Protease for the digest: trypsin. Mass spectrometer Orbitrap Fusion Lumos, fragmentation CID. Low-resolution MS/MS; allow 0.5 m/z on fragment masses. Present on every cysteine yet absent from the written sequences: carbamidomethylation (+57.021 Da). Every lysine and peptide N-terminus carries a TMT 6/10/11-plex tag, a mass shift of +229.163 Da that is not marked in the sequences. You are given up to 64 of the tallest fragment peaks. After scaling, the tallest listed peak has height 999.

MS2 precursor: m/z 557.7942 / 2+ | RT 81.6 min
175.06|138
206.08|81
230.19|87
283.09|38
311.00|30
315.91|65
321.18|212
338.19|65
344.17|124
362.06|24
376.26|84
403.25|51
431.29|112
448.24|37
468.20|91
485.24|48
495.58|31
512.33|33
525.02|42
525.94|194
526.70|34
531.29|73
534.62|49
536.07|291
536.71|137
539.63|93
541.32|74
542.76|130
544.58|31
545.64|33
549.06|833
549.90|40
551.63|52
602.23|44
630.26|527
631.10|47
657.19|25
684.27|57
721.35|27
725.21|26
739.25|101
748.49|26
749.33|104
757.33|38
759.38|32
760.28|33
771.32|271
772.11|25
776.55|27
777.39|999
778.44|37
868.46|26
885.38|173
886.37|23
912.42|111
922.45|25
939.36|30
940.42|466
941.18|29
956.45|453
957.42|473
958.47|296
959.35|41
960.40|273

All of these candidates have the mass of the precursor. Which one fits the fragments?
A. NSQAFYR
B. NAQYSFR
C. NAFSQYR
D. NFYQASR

Option: A; peptide: NSQAFYR. Matching the b and y ions to the spectrum gives 10 for A, 4 for B, 6 for C and 4 for D.

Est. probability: 95%
Assigned peaks: 175.06 -> y1; 321.18 -> y2-NH3; 338.19 -> y2; 344.17 -> b1; 403.25 -> a2; 431.29 -> b2; 468.20 -> y3-NH3; 485.24 -> y3; 531.29 -> a3; 541.32 -> b3-H2O; 549.06 -> p-H2O^2; 630.26 -> b4; 631.10 -> b4 13C; 684.27 -> y5; 749.33 -> a5; 759.38 -> b5-H2O; 760.28 -> b5-NH3; 771.32 -> y6; 777.39 -> b5; 778.44 -> b5 13C; 912.42 -> a6; 922.45 -> b6-H2O; 940.42 -> b6